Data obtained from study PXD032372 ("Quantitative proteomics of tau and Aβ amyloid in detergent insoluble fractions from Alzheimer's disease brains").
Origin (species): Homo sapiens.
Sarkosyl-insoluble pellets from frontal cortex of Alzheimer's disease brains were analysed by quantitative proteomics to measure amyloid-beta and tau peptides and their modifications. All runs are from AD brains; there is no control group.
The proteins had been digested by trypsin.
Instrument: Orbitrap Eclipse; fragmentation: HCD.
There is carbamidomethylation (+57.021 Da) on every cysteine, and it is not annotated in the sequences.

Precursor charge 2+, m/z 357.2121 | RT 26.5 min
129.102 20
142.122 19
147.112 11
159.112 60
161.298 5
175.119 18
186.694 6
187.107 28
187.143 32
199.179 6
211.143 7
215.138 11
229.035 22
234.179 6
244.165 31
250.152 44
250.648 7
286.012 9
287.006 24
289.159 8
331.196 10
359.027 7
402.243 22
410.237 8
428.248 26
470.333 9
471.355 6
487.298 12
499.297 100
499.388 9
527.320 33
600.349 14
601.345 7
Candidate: TLAPSPK (99%)
Modified residues: none
Precursor error: -3.2 ppm
Bond coverage: 5 of 6
Organism: Homo sapiens
Order taken from the database: T1-L2
Explained peaks:
| m/z | ion |
|---|---|
| 187.14 | a2 |
| 244.17 | y2 |
| 428.25 | y4 |
| 129.10 | y1-H2O |
| 215.14 | b2 |
| 147.11 | y1 |
| 331.20 | y3 |
| 410.24 | y4-H2O |